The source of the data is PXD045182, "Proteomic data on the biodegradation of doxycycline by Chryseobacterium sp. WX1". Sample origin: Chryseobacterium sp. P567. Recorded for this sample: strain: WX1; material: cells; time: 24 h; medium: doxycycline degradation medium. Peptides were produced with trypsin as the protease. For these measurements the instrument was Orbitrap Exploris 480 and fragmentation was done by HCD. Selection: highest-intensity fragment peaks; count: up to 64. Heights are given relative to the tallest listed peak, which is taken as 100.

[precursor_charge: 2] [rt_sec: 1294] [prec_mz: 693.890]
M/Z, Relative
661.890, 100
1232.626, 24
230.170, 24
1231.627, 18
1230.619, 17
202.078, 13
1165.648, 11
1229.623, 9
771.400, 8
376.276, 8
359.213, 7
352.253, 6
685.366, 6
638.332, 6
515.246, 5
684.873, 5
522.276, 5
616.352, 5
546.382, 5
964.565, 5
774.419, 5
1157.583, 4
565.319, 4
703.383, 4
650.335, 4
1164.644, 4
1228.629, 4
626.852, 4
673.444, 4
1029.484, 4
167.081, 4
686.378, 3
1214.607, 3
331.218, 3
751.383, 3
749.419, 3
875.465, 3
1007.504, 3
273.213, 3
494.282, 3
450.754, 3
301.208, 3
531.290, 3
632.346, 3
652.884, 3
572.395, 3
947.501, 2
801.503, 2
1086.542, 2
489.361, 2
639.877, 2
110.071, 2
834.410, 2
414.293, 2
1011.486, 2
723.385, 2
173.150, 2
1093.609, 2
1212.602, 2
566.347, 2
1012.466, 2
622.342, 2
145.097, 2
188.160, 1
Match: [+229.1629]-EYQTM[+15.9949]LK[+229.1629]
Estimated probability: 90%
Lower-ranked matches: none in contention
Formula: C56[13C]8H105N11[15N]2O18S
Explained intensity: 44%
Bonds covered: 6 of 6
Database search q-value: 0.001
Order not shown by the fragments: none
Assignments: {"376.276": "y1 +K[+229.1629]", "489.361": "y2 +L", "359.213": "b1 +[+229.1629]-E", "522.276": "b2 +Y", "650.335": "b3 +Q", "751.383": "b4 +T", "572.395": "y3-64", "673.444": "y4-64", "801.503": "y5-64", "964.565": "y6-64", "947.501": "b6-64", "331.218": "a1", "494.282": "a2", "622.342": "a3", "723.385": "a4", "661.890": "prec-64^2+", "230.170": "intact tag"}